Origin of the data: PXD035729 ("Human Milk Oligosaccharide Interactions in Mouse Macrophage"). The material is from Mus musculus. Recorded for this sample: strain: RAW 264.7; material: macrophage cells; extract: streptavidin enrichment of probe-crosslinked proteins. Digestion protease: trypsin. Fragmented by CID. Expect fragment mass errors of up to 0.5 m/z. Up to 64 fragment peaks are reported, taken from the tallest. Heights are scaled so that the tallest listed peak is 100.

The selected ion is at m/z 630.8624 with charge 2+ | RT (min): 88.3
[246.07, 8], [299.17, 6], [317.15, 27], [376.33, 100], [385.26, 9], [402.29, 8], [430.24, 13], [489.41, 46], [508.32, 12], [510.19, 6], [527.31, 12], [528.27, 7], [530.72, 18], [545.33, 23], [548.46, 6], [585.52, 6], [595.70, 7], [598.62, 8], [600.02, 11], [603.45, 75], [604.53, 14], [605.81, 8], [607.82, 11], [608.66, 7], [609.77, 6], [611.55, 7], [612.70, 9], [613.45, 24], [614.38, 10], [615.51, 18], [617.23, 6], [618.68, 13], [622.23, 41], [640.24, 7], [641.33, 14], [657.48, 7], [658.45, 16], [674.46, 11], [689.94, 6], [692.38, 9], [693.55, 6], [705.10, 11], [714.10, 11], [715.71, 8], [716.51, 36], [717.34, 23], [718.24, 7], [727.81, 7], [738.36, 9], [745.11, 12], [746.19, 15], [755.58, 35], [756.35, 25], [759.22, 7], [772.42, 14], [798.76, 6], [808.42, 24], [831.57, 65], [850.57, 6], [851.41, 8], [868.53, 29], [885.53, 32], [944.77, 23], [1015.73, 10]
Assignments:
376.33,y1
603.45,y3
831.57,y5
489.41,y2
622.23,precursor-18(2+)
716.51,y4
885.53,b8
868.53,b8-17
317.15,b3
545.33,b5
944.77,y6
658.45,b6
772.42,b7
641.33,b6-17
604.53,y3 13C
430.24,b4
527.31,b5-18
508.32,y7(2+)
1015.73,y7
402.29,a4
246.07,b2
585.52,y3-18
299.17,b3-18
Shortlist:
- MNALDLNLK(+229.16), probability 0.99
Formula: C52[13C]4H98N13[15N]O16S | Monoisotopic mass: 1259.7110 Da | Precursor mass error: -0.6 ppm | Explained intensity: 58% | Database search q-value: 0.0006 | Source protein: Heme oxygenase 2 (Hmox2, O70252) | Position in protein: 205-213 | Species: Mus musculus | Precursor neutral mass: 1259.710 Da | Order taken from the database: M1-N2